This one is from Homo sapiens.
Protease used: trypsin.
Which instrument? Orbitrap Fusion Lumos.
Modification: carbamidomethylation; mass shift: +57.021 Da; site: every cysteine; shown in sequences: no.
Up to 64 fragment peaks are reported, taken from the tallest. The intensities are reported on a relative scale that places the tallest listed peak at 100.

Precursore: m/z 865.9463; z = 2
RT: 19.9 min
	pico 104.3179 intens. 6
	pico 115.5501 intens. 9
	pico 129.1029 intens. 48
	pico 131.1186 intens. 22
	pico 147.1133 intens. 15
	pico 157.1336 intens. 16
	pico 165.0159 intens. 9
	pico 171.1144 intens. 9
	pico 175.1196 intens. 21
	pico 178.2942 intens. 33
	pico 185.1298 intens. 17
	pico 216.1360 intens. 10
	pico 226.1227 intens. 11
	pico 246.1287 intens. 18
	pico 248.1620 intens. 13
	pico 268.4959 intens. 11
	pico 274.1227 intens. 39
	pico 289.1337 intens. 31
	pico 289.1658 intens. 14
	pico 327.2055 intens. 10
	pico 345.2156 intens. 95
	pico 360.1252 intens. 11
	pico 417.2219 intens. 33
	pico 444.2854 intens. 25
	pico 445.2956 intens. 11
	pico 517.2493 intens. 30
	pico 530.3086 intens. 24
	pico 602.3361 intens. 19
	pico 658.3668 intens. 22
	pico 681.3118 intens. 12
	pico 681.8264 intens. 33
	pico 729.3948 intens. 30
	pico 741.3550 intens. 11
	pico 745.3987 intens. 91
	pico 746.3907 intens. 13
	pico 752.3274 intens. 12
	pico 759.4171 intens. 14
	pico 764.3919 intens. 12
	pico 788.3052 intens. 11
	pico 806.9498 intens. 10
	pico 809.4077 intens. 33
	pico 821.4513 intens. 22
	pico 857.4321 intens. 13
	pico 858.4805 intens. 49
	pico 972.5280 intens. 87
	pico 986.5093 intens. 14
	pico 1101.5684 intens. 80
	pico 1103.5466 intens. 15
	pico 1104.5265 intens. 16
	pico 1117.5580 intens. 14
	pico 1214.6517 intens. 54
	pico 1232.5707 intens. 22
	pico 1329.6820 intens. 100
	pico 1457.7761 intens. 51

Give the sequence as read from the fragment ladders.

The neutral mass of the precursor (m/z 865.9463, 2+) is 1729.878 Da.

y series, C-terminal end first, starting from the mass of water plus a proton (19.018):
y1 175.1196: +156.1018 = R
y2 289.1658: +114.0462 = N
y3 417.2219: +128.0561 = Q
y4 530.3086: +113.0867 = L/I
y5 658.3668: +128.0582 = Q
y6 745.3987: +87.0319 = S
y7 858.4805: +113.0818 = L/I
y8 972.5280: +114.0475 = N
y9 1101.5684: +129.0404 = E
y10 1214.6517: +113.0833 = L/I
y11 1329.6820: +115.0303 = D
y12 1457.7761: +128.0941 = K
Step from the last y ion to MH+: 273.11 = tentatively C(+57.02) + L/I, or S + W, order unknown

Take a proton (1.007) as the start and read the b series from the N-terminus:
b2 274.1227: +273.1154 = tentatively C(+57.02) + L/I, or S + W, order unknown
b4 517.2493: +243.1266 = tentatively D + K, or R + S, order unknown
b(n) 986.5093: +469.2600 = a stretch that the mass alone does not identify

So far the sequence reads <273.1154>KDLENLSQLQNR, with masses in place of the unread parts. Each L may be isoleucine.

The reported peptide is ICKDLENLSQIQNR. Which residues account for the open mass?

273.1154 = IC(+57.02) (calculated 273.115)
The whole peptide comes to 1729.878 Da, against 1729.878 measured.

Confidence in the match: 99%
Interpreted peaks:
1329.6820,y11
745.3987,y6
972.5280,y8
1101.5684,y9
1214.6517,y10
1457.7761,y12
858.4805,y7
274.1227,b2
417.2219,y3
809.4077,y13²⁺
289.1337,internal CK
517.2493,b4
729.3948,y12²⁺
530.3086,y4
658.3668,y5
175.1196,y1
246.1287,a2
986.5093,b8
289.1658,y2
857.4321,precursor-NH3²⁺